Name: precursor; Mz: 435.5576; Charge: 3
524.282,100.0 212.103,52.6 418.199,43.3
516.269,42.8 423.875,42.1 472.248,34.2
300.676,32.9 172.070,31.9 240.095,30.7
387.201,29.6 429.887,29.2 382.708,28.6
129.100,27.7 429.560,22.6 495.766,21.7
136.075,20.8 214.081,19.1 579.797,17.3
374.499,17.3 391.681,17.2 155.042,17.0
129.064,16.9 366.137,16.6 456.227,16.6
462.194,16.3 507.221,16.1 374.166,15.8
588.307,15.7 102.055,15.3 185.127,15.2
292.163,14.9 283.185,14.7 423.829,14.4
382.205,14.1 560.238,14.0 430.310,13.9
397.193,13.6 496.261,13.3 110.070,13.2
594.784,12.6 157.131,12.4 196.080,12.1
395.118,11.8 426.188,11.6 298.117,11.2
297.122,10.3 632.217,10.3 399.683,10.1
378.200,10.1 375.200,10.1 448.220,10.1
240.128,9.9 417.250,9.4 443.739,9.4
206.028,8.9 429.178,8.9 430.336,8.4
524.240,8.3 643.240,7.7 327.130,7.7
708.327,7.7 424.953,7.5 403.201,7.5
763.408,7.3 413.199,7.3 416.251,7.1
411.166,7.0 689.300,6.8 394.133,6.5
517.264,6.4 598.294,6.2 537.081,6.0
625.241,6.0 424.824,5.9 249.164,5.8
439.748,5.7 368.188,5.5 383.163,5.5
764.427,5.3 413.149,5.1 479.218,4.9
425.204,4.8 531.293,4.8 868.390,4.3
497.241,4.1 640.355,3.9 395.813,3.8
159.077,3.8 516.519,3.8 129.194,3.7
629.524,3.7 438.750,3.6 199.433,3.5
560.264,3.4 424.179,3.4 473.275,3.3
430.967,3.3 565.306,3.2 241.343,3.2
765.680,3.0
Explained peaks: 375.20 y3 +NNK, 472.25 y4 +P, 300.68 y5²⁺ +K, 763.41 y6 +Y, 382.21 y6²⁺, 438.75 y7²⁺ +I, 495.77 y8²⁺ +N, 524.28 y9²⁺ +G, 588.31 y10²⁺ +Q, 429.18 b4, 129.10 y1-H2O, 292.16 y5-NH3²⁺, 579.80 y10-NH3²⁺, 240.10 b2-H2O, 297.12 b3-H2O, 411.17 b4-H2O, 524.24 b5-H2O, 102.06 a1, 429.56 p-H2O³⁺, 429.89 p-NH3³⁺, 448.22 internal GNIY, 136.08 imm. Y
Peptide candidates:
- EQGNIYKPNNK - 99%
Mods: none
Share of listed intensity explained: 34%
Cleavages seen: 8 of 10
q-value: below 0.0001
Source protein: Caveolin-1 (CAV1, Q03135)
Precursor neutral mass: 1303.651 Da

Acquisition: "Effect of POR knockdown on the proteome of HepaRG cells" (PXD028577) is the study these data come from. The sample derives from Homo sapiens. Proteomic effects of CRISPR/Cas9-mediated POR knockdown in the human hepatic cell line HepaRG were studied. Two independent POR knockdown lines were compared with a vector control line using label-free LC-MS/MS, with three biological replicates each. Conditions of this sample: strain: HepaRG; material: differentiated HepaRG cells. The protease here was trypsin. For these measurements the instrument was 6550 iFunnel Q-TOF LC/MS.